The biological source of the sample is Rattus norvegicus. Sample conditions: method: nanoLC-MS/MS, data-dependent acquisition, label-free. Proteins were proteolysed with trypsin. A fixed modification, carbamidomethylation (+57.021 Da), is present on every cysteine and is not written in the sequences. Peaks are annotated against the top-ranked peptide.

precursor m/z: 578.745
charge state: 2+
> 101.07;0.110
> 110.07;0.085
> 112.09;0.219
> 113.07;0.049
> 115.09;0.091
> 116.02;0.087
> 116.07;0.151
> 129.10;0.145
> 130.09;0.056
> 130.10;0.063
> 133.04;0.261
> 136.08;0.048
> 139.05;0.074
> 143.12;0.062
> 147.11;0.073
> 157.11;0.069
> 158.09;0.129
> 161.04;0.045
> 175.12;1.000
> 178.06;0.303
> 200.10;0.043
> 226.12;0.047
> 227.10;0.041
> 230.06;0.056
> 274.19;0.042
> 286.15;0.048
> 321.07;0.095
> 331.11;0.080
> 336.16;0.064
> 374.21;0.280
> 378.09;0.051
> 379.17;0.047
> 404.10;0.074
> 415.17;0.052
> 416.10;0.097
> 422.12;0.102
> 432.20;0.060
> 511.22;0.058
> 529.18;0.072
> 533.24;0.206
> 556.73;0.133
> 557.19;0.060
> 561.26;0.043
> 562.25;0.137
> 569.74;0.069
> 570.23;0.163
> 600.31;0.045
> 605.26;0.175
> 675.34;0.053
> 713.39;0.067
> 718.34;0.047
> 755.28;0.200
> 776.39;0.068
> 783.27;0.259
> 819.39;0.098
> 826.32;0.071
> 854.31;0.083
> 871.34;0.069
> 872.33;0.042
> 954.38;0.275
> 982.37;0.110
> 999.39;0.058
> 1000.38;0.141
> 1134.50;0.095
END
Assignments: no assignments
Candidates: unassigned
Observed mass: 1155.475 Da